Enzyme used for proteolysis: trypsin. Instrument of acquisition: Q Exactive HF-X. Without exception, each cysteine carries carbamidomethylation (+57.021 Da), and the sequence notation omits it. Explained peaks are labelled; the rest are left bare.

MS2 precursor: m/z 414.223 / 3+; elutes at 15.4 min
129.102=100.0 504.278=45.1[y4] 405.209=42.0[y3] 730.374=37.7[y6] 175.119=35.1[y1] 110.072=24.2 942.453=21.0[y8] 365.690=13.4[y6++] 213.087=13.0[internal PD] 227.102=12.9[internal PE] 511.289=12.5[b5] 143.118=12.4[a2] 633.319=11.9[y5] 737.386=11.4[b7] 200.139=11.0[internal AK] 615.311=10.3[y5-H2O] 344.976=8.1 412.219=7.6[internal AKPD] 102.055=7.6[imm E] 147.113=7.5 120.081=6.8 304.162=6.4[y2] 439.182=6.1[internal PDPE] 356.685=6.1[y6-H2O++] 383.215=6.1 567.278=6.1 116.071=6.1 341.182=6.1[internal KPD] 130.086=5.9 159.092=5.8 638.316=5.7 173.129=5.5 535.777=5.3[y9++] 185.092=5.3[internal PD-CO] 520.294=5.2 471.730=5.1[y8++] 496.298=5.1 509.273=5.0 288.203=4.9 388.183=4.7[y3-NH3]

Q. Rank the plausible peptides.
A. VAKPDPEVTER (very high, 99%)

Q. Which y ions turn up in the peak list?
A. y1, y2, y3, y4, y5, y6, y8 and y9.

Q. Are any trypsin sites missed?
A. No, none.

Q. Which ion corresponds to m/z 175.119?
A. The signal at m/z 175.119 is annotated y1: the last residue (R), charge 1+.